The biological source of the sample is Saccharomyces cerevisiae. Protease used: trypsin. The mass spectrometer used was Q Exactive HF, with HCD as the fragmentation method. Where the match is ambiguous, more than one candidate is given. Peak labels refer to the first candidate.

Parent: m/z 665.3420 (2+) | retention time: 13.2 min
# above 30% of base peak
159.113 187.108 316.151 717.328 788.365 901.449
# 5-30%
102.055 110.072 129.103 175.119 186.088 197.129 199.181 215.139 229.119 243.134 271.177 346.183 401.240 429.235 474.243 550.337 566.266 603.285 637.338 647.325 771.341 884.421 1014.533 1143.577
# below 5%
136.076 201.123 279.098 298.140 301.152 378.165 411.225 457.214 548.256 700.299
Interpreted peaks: 175.119 is y(1) +R; 346.183 is y(3) +GN; 474.243 is y(4) +Q; 603.285 is y(5) +E; 717.328 is y(6) +N; 788.365 is y(7) +A; 901.449 is y(8) +I; 1014.533 is y(9) +I; 1143.577 is y(10) +E; 187.108 is b(2) +SV; 316.151 is b(3) +E; 429.235 is b(4) +I; 457.214 is y(4)-NH3; 700.299 is y(6)-NH3; 771.341 is y(7)-NH3; 884.421 is y(8)-NH3; 298.140 is b(3)-H2O; 411.225 is b(4)-H2O; 159.113 is a(2); 401.240 is a(4); 186.088 is int AN; 201.123 is int VE-CO; 215.139 is int EI-CO; 229.119 is int VE; 243.134 is int EI; 102.055 is imm E
Proposed sequence: SVEIIANEQGNR
Assignment confidence: 0.99
Chemical formula: C54H92N18O21 | Monoisotopic mass: 1328.6684 Da | Precursor mass error: +0.8 ppm | Bonds covered: 9 of 11 | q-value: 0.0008 | Precursor neutral mass: 1328.669 Da | Specificity: one end was not made by the enzyme | Order not fixed by the main ion series: S1-V2, G10-N11